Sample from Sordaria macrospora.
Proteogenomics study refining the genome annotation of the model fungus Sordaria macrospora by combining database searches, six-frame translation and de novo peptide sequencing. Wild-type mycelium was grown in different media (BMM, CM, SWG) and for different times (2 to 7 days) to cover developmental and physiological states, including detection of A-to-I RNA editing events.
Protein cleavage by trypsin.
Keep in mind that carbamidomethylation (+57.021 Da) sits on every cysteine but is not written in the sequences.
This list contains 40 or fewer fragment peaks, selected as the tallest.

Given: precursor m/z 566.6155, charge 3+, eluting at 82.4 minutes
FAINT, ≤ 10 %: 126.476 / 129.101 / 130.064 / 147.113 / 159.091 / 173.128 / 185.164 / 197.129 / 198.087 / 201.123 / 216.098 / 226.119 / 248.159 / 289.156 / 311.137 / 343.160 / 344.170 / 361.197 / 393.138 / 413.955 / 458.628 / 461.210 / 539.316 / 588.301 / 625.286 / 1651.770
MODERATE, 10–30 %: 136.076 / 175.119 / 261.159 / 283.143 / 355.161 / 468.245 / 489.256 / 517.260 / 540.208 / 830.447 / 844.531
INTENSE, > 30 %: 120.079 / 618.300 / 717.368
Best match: FYNDLSQIVEQWR
Probability: 99%
PTMs: none
Formula: C78H112N20O23
Intensity explained: 72%
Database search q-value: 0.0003
From protein: BRO1 domain-containing protein (SMACR_07501, A0A8S8ZFF9)
Residues: 709-721
Residues whose order the peaks leave open: F1-Y2, N3-D4, L5-Q7
Explained peaks: 717.37 -> y5, 618.30 -> y4, 120.08 -> Imm-F, 830.45 -> y6, 136.08 -> Imm-Y, 540.21 -> b4, 489.26 -> y3, 283.14 -> a2, 175.12 -> y1, 159.09 -> Imm-W, 343.16 -> NDL internal, 201.12 -> LS internal, 198.09 -> SQ-H2O internal, 216.10 -> SQ internal, 393.14 -> YND internal, 361.20 -> y2, 311.14 -> b2, 173.13 -> LS-CO internal, 344.17 -> y2-NH3